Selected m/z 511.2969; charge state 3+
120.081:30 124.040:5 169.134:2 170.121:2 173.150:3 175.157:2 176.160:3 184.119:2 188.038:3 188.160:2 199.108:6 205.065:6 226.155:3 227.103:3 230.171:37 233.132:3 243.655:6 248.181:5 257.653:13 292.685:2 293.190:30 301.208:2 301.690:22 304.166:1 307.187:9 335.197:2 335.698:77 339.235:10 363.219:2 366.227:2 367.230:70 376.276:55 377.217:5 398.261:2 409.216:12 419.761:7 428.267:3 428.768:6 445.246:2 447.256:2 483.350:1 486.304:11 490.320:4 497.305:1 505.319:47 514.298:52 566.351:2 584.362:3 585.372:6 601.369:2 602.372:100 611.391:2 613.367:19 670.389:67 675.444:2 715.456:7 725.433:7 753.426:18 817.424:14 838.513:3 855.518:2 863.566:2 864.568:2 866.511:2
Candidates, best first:
- (tmt)-HFVGM(ox)LPEK(tmt), 99%
PTMs: a TMT 6/10/11-plex tag on the N-terminus, oxidation on M5 and a TMT 6/10/11-plex tag on K9 | Calculated monoisotopic mass: 1530.8634 Da | Explained intensity: 84% | Bond coverage: 8 of 8 | Protein match: Destrin (Dstn, Q9R0P5) | Protein positions: 70-78 | Protein's organism: Mus musculus | Observed mass: 1530.869 Da | Order taken from the database: none
Interpreted peaks: 602.37 (y3), 335.70 (b4^2), 367.23 (b1), 670.39 (b4), 376.28 (y1), 514.30 (b2), 505.32 (y2), 230.17 (cleaved tag), 120.08 (imm F), 301.69 (y3^2), 613.37 (b3), 753.43 (b5-CH4SO), 817.42 (b5), 257.65 (b2^2), 409.22 (b5^2), 486.30 (a2), 339.24 (a1), 307.19 (b3^2), 715.46 (y4), 199.11 (int. PE-CO), 585.37 (a3), 205.07 (int. GM(ox)), 584.36 (y3-H2O), 227.10 (int. PE), 292.69 (y3-H2O^2), 855.52 (y6-CH4SO), 184.12 (b1^2), 866.51 (b6-CH4SO), 304.17 (int. FVG)

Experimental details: In terms of species, the sample is from Mus musculus. The sample: material: spinal cord, Triton X-100 insoluble fraction; extract: 0.5% Triton X-100 insoluble fraction. Protease for the digest: trypsin. The mass spectrometer was Orbitrap Fusion Lumos.